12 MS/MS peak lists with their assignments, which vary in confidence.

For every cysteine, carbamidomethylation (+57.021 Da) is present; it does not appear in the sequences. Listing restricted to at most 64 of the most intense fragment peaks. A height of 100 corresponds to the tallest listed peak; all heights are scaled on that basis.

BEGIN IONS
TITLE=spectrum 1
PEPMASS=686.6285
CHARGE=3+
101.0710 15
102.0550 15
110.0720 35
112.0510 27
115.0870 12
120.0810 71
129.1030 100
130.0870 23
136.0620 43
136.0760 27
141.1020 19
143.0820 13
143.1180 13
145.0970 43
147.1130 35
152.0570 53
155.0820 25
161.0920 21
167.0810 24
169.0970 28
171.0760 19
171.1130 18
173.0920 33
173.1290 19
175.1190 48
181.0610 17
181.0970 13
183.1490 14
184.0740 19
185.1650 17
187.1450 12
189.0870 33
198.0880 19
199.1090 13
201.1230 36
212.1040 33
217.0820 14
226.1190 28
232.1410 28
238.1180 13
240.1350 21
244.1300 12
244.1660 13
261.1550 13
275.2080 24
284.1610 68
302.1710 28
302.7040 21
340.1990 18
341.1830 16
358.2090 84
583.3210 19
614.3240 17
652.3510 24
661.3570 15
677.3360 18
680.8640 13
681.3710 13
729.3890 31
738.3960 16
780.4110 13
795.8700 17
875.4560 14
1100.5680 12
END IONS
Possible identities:
- TAS[Phospho]QPAAEDKMDIDDDKK (50%)
- T[Phospho]ASQPAAEDKMDIDDDKK (10%)
- other (40%)
The peaks do not settle the modification site.
Peak annotations under the best match: 101.0710: imm Q; 102.0550: imm E; 129.1030: y1-H2O; 130.0870: y1-NH3; 145.0970: a2; 147.1130: y1; 155.0820: b2-H2O; 173.0920: b2; 244.1300: y4-H2O²⁺; 275.2080: y2; 795.8700: y14²⁺

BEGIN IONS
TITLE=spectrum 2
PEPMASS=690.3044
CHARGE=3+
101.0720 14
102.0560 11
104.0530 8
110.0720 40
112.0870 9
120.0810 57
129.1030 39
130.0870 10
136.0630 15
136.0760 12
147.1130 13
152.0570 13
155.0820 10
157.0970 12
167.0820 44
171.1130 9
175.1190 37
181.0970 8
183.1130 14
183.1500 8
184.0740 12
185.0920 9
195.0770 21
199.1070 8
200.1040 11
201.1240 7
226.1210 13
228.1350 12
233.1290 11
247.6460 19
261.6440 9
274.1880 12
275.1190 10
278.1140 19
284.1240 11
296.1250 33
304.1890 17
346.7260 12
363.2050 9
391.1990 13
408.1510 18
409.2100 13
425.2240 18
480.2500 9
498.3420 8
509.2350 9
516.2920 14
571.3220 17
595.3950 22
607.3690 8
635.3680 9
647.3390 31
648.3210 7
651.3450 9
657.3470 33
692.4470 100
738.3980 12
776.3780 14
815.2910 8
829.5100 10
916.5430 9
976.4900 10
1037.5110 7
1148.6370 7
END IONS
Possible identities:
- RRSS[Phospho]VS[Phospho]PYSLEMGLGNR (25%)
- RRS[Phospho]SVS[Phospho]PYSLEMGLGNR (25%)
- RRS[Phospho]S[Phospho]VSPYSLEMGLGNR (15%)
- RRSSVS[Phospho]PY[Phospho]SLEMGLGNR (10%)
- other (25%)
The peaks do not settle the modification site.
Peak annotations under the best match: 102.0560: imm E; 104.0530: imm M; 112.0870: imm R-NH3; 136.0760: imm Y; 175.1190: y1; 275.1190: b4-H2O²⁺; 284.1240: b4²⁺; 408.1510: b6-H2O²⁺; 516.2920: y5; 647.3390: y6; 776.3780: y7; 815.2910: b6-H2O; 976.4900: y9

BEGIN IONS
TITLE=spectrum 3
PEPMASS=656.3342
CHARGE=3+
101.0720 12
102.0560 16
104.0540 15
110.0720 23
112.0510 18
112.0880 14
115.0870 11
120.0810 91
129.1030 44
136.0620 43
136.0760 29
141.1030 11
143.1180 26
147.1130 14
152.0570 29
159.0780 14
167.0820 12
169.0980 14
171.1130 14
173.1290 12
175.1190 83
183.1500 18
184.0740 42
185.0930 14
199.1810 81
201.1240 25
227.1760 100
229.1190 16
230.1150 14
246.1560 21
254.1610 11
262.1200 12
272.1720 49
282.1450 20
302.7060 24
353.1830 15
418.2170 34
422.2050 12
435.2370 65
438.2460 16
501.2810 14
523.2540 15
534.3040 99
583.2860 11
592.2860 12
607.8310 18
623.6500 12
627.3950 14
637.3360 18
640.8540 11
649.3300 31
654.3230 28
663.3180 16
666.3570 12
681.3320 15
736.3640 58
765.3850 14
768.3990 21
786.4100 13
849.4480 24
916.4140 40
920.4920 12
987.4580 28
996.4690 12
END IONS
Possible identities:
- LLLPPSAS[Phospho]TSALSDVPYR (40%)
- LLLPPSASTS[Phospho]ALSDVPYR (25%)
- LLLPPS[Phospho]ASTSALSDVPYR (20%)
- LLLPPSAST[Phospho]SALSDVPYR (15%)
The peaks do not settle the modification site.
Peak annotations under the best match: 112.0880: imm R-NH3; 136.0760: imm Y; 175.1190: y1; 199.1810: a2; 227.1760: b2; 282.1450: internal PPS; 353.1830: internal PPSA; 435.2370: y3; 534.3040: y4; 649.3300: y5; 736.3640: y6; 765.3850: y15-H3PO4²⁺; 849.4480: y7; 920.4920: y8

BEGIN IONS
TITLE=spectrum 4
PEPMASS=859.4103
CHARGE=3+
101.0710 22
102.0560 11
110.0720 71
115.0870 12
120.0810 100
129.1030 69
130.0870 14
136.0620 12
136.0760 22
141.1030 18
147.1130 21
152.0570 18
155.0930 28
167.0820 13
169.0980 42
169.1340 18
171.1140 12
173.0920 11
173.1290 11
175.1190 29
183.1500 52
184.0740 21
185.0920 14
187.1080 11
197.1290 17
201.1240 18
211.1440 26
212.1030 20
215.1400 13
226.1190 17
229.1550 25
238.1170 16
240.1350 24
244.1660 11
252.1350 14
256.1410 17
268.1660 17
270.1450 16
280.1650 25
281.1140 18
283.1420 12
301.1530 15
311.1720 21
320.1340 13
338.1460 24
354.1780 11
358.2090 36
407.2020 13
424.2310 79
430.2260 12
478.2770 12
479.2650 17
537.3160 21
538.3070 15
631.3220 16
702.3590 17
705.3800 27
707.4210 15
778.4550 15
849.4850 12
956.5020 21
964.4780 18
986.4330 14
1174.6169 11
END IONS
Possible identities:
- LETKTS[Phospho]DVSFDVPLTSSISMPNK (20%)
- LETKTSDVS[Phospho]FDVPLTSSISMPNK (15%)
- LETKT[Phospho]SDVSFDVPLTSSISMPNK (10%)
- LET[Phospho]KTSDVSFDVPLTSSISMPNK (10%)
- other (45%)
The peaks do not settle the modification site.
Peak annotations under the best match: 102.0560: imm E; 120.0810: imm F; 129.1030: y1-H2O; 130.0870: y1-NH3; 147.1130: y1; 215.1400: a2; 358.2090: y3; 964.4780: y9; 1174.6169: y11

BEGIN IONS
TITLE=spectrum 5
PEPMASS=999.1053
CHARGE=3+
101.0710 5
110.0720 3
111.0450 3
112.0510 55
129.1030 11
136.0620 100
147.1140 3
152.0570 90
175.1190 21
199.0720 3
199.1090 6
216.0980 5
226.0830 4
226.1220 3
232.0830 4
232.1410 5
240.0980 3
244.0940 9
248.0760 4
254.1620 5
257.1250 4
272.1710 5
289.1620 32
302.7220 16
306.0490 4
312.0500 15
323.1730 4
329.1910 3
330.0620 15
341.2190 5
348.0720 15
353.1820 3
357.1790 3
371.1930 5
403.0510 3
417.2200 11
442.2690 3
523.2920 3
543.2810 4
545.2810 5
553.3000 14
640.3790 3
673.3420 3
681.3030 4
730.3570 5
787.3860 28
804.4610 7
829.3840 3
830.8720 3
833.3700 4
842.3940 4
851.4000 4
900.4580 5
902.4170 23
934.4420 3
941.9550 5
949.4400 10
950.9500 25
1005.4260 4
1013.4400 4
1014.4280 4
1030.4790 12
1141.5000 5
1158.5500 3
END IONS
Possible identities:
- TPTAVT[Phospho]PAGELNESSSSQQQDGGQQQGGR (95%)
Error: -0.4 ppm
Peak annotations: 101.0710: imm Q; 175.1190: y1; 199.1090: b2; 232.1410: y2; 289.1620: y3; 353.1820: b4-H2O; 357.1790: internal ELN; 371.1930: b4; 417.2200: y4; 545.2810: y5; 553.3000: b6-H3PO4; 673.3420: y6; 730.3570: y7; 787.3860: y8; 902.4170: y9; 1005.4260: b10; 1013.4400: y10-NH3; 1030.4790: y10; 1141.5000: y11-NH3

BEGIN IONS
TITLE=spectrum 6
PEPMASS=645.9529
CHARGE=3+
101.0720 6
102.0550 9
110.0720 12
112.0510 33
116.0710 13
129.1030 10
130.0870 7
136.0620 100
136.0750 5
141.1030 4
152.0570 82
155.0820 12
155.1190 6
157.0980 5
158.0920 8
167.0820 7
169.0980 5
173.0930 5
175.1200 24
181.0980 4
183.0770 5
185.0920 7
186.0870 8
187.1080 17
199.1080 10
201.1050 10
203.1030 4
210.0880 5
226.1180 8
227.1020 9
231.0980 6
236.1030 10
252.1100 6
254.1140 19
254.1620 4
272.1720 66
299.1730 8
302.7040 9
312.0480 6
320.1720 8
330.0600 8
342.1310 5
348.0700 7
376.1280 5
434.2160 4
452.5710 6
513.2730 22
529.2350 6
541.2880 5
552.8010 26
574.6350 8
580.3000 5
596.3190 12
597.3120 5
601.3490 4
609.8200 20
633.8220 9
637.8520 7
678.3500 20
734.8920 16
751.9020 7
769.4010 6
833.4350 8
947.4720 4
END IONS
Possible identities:
- TTS[Phospho]IHNPQSRPTPS[Phospho]PR (55%)
- TTS[Phospho]IHNPQSRPT[Phospho]PSPR (10%)
- TTS[Phospho]IHNPQS[Phospho]RPTPSPR (10%)
- TT[Phospho]SIHNPQSRPTPS[Phospho]PR (5%)
- other (20%)
The peaks do not settle the modification site.
Peak annotations under the best match: 101.0720: imm Q; 110.0720: imm H; 158.0920: y1-NH3; 175.1200: y1; 185.0920: b2-H2O; 203.1030: b2; 254.1620: y2-H2O; 272.1720: y2; 552.8010: y10-H3PO4²⁺; 609.8200: y11-H3PO4²⁺; 678.3500: y12-H3PO4²⁺; 734.8920: y13-H3PO4²⁺

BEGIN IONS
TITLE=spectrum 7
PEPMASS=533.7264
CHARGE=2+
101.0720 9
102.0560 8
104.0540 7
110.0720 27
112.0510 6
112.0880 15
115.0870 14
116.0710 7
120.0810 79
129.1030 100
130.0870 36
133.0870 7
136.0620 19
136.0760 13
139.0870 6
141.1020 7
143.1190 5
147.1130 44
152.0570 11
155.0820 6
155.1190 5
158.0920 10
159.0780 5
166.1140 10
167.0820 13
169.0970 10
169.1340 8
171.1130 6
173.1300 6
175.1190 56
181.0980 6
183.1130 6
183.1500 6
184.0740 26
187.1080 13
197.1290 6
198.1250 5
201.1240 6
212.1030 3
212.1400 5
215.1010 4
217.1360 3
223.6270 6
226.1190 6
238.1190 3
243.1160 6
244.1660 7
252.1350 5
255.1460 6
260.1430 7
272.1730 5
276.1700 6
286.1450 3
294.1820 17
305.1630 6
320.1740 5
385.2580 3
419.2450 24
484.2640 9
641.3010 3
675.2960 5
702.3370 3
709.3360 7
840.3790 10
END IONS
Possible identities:
- KMS[Phospho]MGSAFK (70%)
- KMSMGS[Phospho]AFK (30%)
The peaks do not settle the modification site.
Peak annotations under the best match: 104.0540: imm M; 120.0810: imm F; 129.1030: y1-H2O; 130.0870: y1-NH3; 147.1130: y1; 243.1160: b2-NH3; 260.1430: b2; 276.1700: y2-H2O; 294.1820: y2; 675.2960: b7-H3PO4; 709.3360: y7-H3PO4; 840.3790: y8-H3PO4

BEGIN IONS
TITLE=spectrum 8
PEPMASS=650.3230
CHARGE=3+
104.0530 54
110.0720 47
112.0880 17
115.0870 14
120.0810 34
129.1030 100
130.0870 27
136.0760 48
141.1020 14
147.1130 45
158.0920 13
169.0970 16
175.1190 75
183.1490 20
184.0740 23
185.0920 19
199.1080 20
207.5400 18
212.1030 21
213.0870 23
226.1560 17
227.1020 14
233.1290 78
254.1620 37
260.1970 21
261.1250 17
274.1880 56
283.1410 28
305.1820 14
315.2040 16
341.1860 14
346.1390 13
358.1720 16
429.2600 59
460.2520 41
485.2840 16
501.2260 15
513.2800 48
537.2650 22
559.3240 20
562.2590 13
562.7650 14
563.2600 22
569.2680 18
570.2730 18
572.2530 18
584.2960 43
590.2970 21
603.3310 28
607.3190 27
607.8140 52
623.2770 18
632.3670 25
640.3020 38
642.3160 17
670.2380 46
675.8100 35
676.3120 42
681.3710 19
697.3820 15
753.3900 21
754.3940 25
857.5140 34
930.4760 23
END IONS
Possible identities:
- RM[Oxidation]S[Phospho]QAPLPDPKDIVSAK (90%)
Error: -0.9 ppm
Peak annotations: 104.0530: imm M; 112.0880: imm R-NH3; 129.1030: y1-H2O; 130.0870: y1-NH3; 147.1130: y1; 305.1820: y3; 429.2600: y8²⁺; 501.2260: b4-H3PO4; 572.2530: b5-H3PO4; 632.3670: y6; 670.2380: b5; 857.5140: y8

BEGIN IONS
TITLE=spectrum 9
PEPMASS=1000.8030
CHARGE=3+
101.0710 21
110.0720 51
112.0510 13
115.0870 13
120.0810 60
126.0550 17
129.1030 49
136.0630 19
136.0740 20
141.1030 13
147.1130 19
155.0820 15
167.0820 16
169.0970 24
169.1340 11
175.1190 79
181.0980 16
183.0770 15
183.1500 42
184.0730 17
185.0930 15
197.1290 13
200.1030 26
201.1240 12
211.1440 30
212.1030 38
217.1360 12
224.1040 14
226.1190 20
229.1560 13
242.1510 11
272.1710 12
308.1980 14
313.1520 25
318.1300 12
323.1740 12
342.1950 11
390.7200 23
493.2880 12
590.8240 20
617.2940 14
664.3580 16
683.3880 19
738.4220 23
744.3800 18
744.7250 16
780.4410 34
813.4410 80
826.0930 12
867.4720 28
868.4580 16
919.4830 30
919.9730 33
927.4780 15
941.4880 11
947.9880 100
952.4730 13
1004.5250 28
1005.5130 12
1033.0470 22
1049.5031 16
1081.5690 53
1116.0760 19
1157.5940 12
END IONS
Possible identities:
- AQNGGPM[Oxidation]S[Phospho]PGLGPDGGLAFPRPAFTQAHR (90%)
Error: +0.3 ppm
Peak annotations: 101.0710: imm Q; 110.0720: imm H; 120.0810: imm F; 141.1030: internal PA-CO; 155.0820: internal GP; 169.0970: internal PA; 175.1190: y1; 183.0770: b2-NH3; 200.1030: b2; 212.1030: internal GGP; 242.1510: internal GLA; 590.8240: y10²⁺; 664.3580: y11²⁺; 813.4410: y15²⁺; 919.4830: y17²⁺; 927.4780: y8; 947.9880: y18²⁺; 1004.5250: y19²⁺; 1033.0470: y20²⁺; 1081.5690: y21²⁺; 1116.0760: y22-H3PO4²⁺

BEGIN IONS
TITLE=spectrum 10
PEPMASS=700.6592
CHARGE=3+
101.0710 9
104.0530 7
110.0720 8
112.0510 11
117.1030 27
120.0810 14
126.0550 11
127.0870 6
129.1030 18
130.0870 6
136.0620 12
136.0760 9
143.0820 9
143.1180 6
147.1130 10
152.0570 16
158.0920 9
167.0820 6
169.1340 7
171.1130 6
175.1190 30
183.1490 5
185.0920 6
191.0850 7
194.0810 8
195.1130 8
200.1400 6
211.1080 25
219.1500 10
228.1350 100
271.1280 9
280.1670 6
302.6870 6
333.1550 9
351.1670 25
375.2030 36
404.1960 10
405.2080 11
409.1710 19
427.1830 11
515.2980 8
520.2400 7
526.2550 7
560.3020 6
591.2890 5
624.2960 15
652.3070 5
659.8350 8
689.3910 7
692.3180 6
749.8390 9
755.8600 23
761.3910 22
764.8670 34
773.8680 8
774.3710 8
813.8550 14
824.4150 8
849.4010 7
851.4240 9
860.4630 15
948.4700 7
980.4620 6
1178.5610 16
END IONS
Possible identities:
- VQFVPPSS[Phospho]PTEQYRPCK (98%)
Error: +0.5 ppm
Peak annotations: 101.0710: imm Q; 120.0810: imm F; 129.1030: y1-H2O; 130.0870: y1-NH3; 136.0760: imm Y; 147.1130: y1; 200.1400: a2; 211.1080: b2-NH3; 228.1350: b2; 375.2030: b3; 404.1960: y3; 560.3020: y4; 624.2960: y10-H3PO4²⁺; 764.8670: y13-H3PO4²⁺; 813.8550: y13²⁺; 851.4240: y6; 980.4620: y7; 1178.5610: y9

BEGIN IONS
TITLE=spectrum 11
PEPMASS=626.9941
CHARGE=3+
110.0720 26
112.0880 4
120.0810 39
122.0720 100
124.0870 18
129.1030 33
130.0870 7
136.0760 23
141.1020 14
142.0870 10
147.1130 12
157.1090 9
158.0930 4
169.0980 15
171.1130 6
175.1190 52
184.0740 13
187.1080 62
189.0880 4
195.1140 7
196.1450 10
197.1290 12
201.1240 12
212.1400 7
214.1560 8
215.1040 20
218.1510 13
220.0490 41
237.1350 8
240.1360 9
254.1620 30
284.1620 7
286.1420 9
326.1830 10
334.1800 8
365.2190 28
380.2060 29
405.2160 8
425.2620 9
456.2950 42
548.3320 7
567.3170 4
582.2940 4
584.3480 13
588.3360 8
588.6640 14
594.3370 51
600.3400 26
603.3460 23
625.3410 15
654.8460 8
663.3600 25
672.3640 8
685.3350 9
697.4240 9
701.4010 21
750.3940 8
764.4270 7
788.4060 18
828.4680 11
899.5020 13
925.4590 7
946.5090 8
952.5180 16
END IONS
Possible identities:
- RPGS[Phospho]PVPRPAAAADLPAR (90%)
Error: -1.1 ppm
Peak annotations: 112.0880: imm R-NH3; 157.1090: y1-H2O; 158.0930: y1-NH3; 175.1190: y1; 237.1350: b2-NH3; 240.1360: internal PAA; 254.1620: b2; 326.1830: y3-NH3; 380.2060: b4-H3PO4; 456.2950: y4; 594.3370: parent-H3PO4³⁺; 603.3460: y12²⁺; 625.3410: y6-NH3; 663.3600: b14-H3PO4²⁺; 701.4010: y14²⁺; 764.4270: y16-H3PO4²⁺; 952.5180: y10

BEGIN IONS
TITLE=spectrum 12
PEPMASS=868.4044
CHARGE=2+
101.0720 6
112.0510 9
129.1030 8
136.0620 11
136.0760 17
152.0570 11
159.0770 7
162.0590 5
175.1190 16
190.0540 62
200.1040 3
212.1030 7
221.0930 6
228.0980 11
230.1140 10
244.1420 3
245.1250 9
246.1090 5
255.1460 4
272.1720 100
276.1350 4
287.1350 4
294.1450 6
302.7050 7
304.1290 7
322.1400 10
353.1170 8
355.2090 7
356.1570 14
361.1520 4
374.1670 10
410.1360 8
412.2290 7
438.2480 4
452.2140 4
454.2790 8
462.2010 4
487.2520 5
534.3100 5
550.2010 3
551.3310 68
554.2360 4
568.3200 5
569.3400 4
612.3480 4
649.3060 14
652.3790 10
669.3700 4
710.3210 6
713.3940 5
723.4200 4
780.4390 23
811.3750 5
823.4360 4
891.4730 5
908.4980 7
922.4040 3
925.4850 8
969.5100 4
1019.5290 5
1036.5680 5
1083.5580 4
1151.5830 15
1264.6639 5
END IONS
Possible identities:
- SGTQIDQQGATPPLS[Phospho]R (99%)
Error: +0.3 ppm
Peak annotations: 101.0720: imm Q; 175.1190: y1; 212.1030: internal GAT-H2O; 228.0980: b3-H2O; 230.1140: internal GAT; 244.1420: y2-H3PO4; 246.1090: b3; 287.1350: internal GTQ; 356.1570: b4-H2O; 374.1670: b4; 454.2790: y4-H3PO4; 487.2520: b5; 551.3310: y5-H3PO4; 649.3060: y5; 652.3790: y6-H3PO4; 723.4200: y7-H3PO4; 780.4390: y8-H3PO4; 908.4980: y9-H3PO4; 1151.5830: y11-H3PO4; 1264.6639: y12-H3PO4

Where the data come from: Organism: Neurospora crassa. Proteins were subjected to digestion with trypsin. Source instrument: Q Exactive.